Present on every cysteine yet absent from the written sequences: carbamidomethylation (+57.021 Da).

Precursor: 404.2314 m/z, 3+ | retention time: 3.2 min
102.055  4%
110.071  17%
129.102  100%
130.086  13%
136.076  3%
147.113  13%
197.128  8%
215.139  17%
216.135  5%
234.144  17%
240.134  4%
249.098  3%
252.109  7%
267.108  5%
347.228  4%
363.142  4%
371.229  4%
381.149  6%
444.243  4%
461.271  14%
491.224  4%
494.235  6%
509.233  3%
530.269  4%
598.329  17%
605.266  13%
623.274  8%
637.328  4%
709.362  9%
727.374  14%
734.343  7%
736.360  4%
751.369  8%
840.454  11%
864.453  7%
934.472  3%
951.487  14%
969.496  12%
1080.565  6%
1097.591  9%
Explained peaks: y1 = 147.113, y2 = 234.144, y3 = 347.228, y4 = 461.271, y5 = 598.329, y6 = 727.374, y7 = 840.454, y8 = 969.496, y9 = 1097.591, b3 = 371.229, b7 = 864.453, y1-H2O = 129.102, y1-NH3 = 130.086, y2-H2O = 216.135, y4-NH3 = 444.243, y6-H2O = 709.362, y8-H2O = 951.487, y9-NH3 = 1080.565, internal EH-H2O = 249.098, internal HN = 252.109, internal EH = 267.108, internal EHN-H2O = 363.142, internal EHN = 381.149, internal IEHN = 494.235, internal EIEH = 509.233, Imm-E = 102.055, Imm-H = 110.071
Matches:
* LKEIEHNLSK, probability 99%
Mods: none
Chemical formula: C53H91N15O17
Monoisotopic mass: 1209.6717 Da
Error: +0.5 ppm
Matched intensity: 79%
Precursor neutral mass: 1209.672 Da
Order not fixed by the main ion series: none

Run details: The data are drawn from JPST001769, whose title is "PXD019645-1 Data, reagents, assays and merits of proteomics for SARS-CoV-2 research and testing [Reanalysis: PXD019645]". The proteins underwent trypsin digestion. MS used: Orbitrap Fusion Lumos.